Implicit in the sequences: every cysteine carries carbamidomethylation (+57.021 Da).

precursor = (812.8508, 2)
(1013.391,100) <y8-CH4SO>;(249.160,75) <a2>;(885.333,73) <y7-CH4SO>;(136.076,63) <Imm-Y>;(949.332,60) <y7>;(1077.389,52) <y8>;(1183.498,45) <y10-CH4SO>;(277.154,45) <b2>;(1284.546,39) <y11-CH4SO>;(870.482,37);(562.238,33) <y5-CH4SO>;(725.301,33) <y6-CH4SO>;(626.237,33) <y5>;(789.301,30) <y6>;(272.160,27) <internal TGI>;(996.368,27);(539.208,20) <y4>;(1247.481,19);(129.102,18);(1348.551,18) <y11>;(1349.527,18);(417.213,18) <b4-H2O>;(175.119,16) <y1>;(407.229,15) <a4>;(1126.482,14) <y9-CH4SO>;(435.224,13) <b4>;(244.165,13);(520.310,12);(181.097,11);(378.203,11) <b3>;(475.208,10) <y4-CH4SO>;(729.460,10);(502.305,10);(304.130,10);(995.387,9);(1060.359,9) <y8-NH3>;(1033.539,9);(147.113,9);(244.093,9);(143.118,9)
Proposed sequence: LYTGIQCYSCGM[Oxidation]R
ID confidence: 0.99
Elemental formula: C67H105N19O22S3
Monoisotopic mass: 1623.6844 Da
Error: +1.6 ppm
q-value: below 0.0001
Measured neutral mass: 1623.687 Da
Order not fixed by the main ion series: L1-Y2, C10-M12

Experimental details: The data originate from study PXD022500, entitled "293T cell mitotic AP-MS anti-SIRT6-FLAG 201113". The material is from Homo sapiens. Conditions of this sample: strain: HEK293T; material: cells; treatment: paclitaxel (mitotic arrest); time: mitosis; medium: DMEM with 10% fetal bovine serum; extract: anti-FLAG immunoprecipitation, in-gel digest. Proteins were cut into peptides with trypsin. Fragment spectra were generated by HCD and measured on Q Exactive HF.